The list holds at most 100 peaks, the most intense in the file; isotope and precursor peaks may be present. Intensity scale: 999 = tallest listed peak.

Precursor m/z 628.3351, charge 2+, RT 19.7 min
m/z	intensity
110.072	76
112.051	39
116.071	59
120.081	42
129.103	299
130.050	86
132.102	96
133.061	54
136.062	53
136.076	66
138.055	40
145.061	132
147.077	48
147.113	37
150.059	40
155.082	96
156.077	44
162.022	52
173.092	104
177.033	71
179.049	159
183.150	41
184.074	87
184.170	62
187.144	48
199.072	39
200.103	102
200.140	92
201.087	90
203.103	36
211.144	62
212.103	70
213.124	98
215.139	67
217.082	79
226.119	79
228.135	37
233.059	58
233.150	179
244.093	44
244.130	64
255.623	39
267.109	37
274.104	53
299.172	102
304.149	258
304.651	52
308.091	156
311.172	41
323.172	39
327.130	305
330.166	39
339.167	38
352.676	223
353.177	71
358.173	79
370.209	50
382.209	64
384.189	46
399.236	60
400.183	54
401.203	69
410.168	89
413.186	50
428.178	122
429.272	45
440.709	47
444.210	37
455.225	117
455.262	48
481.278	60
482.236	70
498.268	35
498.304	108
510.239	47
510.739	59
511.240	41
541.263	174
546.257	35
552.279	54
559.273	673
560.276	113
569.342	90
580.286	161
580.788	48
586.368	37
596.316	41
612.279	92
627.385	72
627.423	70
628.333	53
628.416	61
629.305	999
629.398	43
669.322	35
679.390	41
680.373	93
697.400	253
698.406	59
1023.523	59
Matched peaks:
m/z 132.102: y1
m/z 200.140: b2
m/z 212.103: int. PGG
m/z 215.139: y2-H2O
m/z 233.150: y2
m/z 274.104: int. GDT
m/z 299.172: int. AQV
m/z 327.130: int. PGGD
m/z 330.166: y3-H2O
m/z 370.209: int. AQVA
m/z 382.209: b4-NH3
m/z 399.236: b4
m/z 428.178: int. PGGDT
m/z 444.210: y5-H2O
m/z 481.278: b5-NH3
m/z 498.304: b5
m/z 541.263: y6-H2O
m/z 559.273: y6
m/z 560.276: y6 isotope
m/z 569.342: b6
m/z 628.333: prec++
m/z 669.322: y7-H2O
m/z 679.390: b7-H2O
m/z 680.373: b7-NH3
m/z 697.400: b7
m/z 698.406: b7 isotope
m/z 1023.523: b11
Likeliest peptide: AKAQVAQPGGDTI, 0.99
Modifications: none; Chemical formula: C53H90N16O19; Explained intensity: 34%; Cleavages seen: 7 of 12; Source protein: Adenosine 5'-monophosphoramidase HINT1 (Hint1, P70349); Residues: 6-18

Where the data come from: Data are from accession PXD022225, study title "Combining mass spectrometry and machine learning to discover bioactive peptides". Source organism: Mus musculus. Peptidome map of seven metabolically active mouse tissues (liver, muscle, ileum, brain, pancreas, epididymal and subcutaneous fat) from four diabetes-research mouse groups: leptin receptor-deficient db/db versus db/+ on C57BL/KS, and C57BL/6J on low-fat versus high-fat diet, with 12 animals per group. The data were used to train a machine learning model that ranks candidate bioactive peptides, some of which were then tested for function. Digestion: none; peptides measured without protease treatment. Fragmentation by HCD.